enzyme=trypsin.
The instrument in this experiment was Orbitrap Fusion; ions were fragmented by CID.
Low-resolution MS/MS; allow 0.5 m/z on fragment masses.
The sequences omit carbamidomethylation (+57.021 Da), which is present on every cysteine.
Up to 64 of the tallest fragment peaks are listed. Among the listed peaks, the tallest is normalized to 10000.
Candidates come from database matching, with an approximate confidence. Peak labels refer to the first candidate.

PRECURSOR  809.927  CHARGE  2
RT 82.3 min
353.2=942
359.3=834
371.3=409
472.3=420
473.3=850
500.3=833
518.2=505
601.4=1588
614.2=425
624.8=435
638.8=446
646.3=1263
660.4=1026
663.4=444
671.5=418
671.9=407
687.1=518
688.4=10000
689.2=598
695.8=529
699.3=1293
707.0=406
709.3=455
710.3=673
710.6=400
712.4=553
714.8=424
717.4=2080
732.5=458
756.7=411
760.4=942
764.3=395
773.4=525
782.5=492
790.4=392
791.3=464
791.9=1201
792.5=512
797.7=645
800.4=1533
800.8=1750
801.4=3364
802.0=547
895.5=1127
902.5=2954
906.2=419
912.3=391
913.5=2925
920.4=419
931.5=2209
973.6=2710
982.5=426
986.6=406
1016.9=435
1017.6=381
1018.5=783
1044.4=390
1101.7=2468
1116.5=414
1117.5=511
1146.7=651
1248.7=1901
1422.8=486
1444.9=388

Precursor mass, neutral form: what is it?
The neutral mass is 1617.839 Da, from (m/z − 1.00728) × 2.

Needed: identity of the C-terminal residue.
Arginine [R].

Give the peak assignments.
| m/z | ion |
|---|---|
| 359.3 | y3 |
| 473.3 | y4 |
| 601.4 | y5 |
| 688.4 | y6 |
| 902.5 | y8 |
| 973.6 | y9 |
| 1101.7 | y10 |
| 1248.7 | y11 |
| 660.4 | y12 2+ |
| 371.3 | b4 |
| 518.2 | b5 |
| 646.3 | b6 |
| 717.4 | b7 |
| 931.5 | b9 |
| 1018.5 | b10 |
| 1146.7 | b11 |
| 353.2 | b4-H2O |
| 500.3 | b5-H2O |
| 699.3 | b7-H2O |
| 800.4 | b8-H2O |
| 913.5 | b9-H2O |
| 790.4 | a8 |
| 800.8 | precursor-H2O 2+ |
| 689.2 | y6 iso1 |

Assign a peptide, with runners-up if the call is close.
  EVAAFQATISQNALR 99%

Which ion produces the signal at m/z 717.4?
The m/z 717.4 peak is b7, meaning the first 7 residues (EVAAFQA), charge 1+.

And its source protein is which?
TATA-binding protein interacting (TIP20) domain-containing protein (AB1Y20_016673, A0AB34IEE8), residues 287 to 301.